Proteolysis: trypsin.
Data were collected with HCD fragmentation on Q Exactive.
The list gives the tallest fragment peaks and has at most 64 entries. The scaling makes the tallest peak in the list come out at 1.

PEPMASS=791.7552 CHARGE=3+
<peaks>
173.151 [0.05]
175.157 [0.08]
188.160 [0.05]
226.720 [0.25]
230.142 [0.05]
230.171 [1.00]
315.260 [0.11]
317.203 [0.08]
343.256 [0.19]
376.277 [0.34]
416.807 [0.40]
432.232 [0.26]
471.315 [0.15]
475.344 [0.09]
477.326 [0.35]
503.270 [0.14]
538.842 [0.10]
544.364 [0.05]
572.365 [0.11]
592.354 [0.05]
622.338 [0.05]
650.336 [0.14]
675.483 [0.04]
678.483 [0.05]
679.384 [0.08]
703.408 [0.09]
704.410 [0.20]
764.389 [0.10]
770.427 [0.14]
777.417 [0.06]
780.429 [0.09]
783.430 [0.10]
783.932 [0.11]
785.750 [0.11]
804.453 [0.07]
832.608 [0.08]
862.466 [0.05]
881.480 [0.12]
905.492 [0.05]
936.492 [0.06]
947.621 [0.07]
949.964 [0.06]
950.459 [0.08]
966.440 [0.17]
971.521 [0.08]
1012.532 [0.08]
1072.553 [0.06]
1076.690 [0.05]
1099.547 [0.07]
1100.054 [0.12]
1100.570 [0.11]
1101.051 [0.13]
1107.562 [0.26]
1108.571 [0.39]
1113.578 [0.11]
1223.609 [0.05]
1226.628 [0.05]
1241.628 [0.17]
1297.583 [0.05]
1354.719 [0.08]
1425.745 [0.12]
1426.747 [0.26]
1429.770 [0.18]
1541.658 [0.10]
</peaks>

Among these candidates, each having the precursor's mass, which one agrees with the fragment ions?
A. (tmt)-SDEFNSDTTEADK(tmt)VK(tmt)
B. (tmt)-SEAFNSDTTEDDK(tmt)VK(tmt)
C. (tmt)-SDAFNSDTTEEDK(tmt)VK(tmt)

(tmt)-SDAFNSDTTEEDK(tmt)VK(tmt) (C). A count of matched b and y ions gives 10 for A, 8 for B and 19 for C.

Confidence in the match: 99%
Peak labels: y1 376.277, y2 475.344, y3 832.608, y3(2+) 416.807, y4 947.621, y5 1076.690, y5(2+) 538.842, y8(2+) 704.410, y11(2+) 862.466, y13(2+) 971.521, b1 317.203, b2 432.232, b3 503.270, b4 650.336, b5 764.389, b7 966.440, b10 1297.583, b12 1541.658, b13(2+) 949.964, a4 622.338, precursor-18(3+) 785.750, intact tag 230.171, b13(2+) iso1 950.459
Apparently also in the isolation window: (tmt)-IQTMTTSDTK(tmt), charge 2, m/z 792.45; its peaks: b2 471.315, y2 477.326, b3 572.365, y3 592.354, y4 679.384, b4 703.408, y5 780.429, b5 804.453, y6 881.480, b6 905.492, y7 1012.532, b8 1107.562, y8 1113.578, y9 1241.628